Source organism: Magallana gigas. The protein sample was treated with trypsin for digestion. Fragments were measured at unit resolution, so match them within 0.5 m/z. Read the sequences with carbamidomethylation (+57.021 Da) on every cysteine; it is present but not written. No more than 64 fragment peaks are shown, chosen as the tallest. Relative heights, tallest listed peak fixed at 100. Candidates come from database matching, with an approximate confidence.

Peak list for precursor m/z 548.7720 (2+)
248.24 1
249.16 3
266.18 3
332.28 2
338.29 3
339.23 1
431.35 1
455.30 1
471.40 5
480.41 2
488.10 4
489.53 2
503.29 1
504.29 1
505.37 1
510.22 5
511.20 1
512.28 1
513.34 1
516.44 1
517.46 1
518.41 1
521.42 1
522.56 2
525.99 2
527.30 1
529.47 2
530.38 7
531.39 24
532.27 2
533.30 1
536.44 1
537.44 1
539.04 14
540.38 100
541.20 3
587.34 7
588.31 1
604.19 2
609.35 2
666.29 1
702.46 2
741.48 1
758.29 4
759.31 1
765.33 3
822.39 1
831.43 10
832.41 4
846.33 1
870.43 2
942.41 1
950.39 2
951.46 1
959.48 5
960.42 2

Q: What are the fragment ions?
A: y3 +GQK = 332.28, y6 +VGV = 587.34, y8 +ED = 831.43, y9 +Q = 959.48, y9++ = 480.41, b2 +HQ = 266.18, b4 +ED = 510.22, b7 +VGV = 765.33, b2-NH3 = 249.16, b4 isotope = 511.20, y6 isotope = 588.31, y8 isotope = 832.41, y9 isotope = 960.42

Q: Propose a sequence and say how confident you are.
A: HQEDVGVGQK
Estimated probability: 99%
Competing matches: none in contention

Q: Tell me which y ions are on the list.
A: y3, y6, y8 and y9.